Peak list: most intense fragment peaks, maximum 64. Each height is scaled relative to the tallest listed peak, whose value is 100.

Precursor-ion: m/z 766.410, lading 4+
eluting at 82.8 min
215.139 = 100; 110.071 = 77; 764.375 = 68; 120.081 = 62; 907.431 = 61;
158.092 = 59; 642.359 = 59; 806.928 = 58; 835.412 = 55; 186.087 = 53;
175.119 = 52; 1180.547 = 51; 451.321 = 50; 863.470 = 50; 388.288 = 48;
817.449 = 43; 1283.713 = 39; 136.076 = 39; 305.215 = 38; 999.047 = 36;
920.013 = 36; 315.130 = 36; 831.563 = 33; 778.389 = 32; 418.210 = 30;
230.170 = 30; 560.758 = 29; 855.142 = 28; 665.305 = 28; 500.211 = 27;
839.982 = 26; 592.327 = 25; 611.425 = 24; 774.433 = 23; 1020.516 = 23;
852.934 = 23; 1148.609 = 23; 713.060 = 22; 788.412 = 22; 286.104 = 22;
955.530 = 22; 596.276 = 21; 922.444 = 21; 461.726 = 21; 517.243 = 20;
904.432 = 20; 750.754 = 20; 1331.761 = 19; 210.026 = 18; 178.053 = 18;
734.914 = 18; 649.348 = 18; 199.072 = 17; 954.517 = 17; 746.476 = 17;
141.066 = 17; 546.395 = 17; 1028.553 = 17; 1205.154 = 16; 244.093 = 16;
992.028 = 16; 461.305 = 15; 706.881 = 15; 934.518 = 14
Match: NAENAIEALK[TMTpro]EYEPEMGK[TMTpro]VYR
Assignment confidence: confident, 99%
Mods: a TMTpro tag on K10 and a TMTpro tag on K18 | Matched intensity: 30% | Observed mass: 3061.611 Da | Stretches of unproven order: N1-A2, N4-A5, P14-Y20
Ion assignments: [(175.119, "y1"), (1283.713, "y8"), (642.359, "y8++"), (706.881, "y9++"), (788.412, "y10++"), (852.934, "y11++"), (713.060, "y12+++"), (750.754, "y13+++"), (774.433, "y14+++"), (817.449, "y15+++"), (855.142, "y16+++"), (186.087, "b2"), (315.130, "b3"), (500.211, "b5"), (158.092, "a2"), (746.476, "int EALK[TMTpro]"), (136.076, "imm(Y)"), (305.215, "whole tag")]

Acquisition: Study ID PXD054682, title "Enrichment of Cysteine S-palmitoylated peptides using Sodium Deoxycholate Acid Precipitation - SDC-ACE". Organisms in this study: Acyrthosiphon pisum and Mus musculus. Carbonate membrane enrichment, NEM blocking of free cysteines, Lys-C/trypsin digestion, TMTpro labelling, SDC acid precipitation, DTT de-palmitoylation and iodoacetamide alkylation, high-pH RP fractionation into 20 fractions; nanoLC C18, Orbitrap Exploris 480, HCD. Sample details: material: tissue membrane protein fraction (pooled TMT mix of six tissues); tmt channels: kidney, heart, brain, liver, brown adipose tissue, white adipose tissue (2 replicates each), tissue mixture; extract: SDC-ACE enriched de-palmitoylated peptides; method: TMTpro labelling, high pH RP fractionation, Orbitrap Exploris 480, HCD; fraction: high pH fraction 04. The sample was digested using trypsin. The data were collected using HCD fragmentation.